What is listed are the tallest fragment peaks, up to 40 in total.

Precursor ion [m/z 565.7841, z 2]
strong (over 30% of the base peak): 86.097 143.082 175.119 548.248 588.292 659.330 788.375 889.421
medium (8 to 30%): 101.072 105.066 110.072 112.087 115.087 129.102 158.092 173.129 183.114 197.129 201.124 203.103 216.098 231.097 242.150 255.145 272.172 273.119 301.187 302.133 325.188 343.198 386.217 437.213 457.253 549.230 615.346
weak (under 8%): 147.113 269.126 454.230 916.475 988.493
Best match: AAVTEAMANPR (0.99)
Modifications: none; Elemental formula: C46H79N15O16S; Monoisotopic mass: 1129.5550 Da; Precursor error: -1.2 ppm; Intensity explained: 74%; Protein: DNA topoisomerase 1 (topA, A1AZS7); Protein positions: 117-127; Measured neutral mass: 1129.554 Da
Peak assignments:
- 112.09: immonium R-NH3
- 115.09: a2
- 143.08: b2
- 158.09: y1-NH3
- 173.13: int(VT-CO)
- 175.12: y1
- 183.11: int(VT-H2O)
- 201.12: int(VT)
- 203.10: int(TE-CO)
- 231.10: int(TE)
- 242.15: b3
- 255.15: y2-NH3
- 272.17: y2
- 302.13: int(TEA)
- 325.19: b4-H2O
- 343.20: b4
- 386.22: y3
- 454.23: b5-H2O
- 457.25: y4
- 588.29: y5
- 659.33: y6
- 788.38: y7
- 889.42: y8
- 988.49: y9

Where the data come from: Sampled organism(s): Paracoccus denitrificans PD1222. Recorded for this sample: strain: PD1222; material: cells; time: mid-exponential phase; extract: SDS lysate, tryptic peptides (SP3). Proteins were subjected to digestion with trypsin. Acquisition was done on Q Exactive.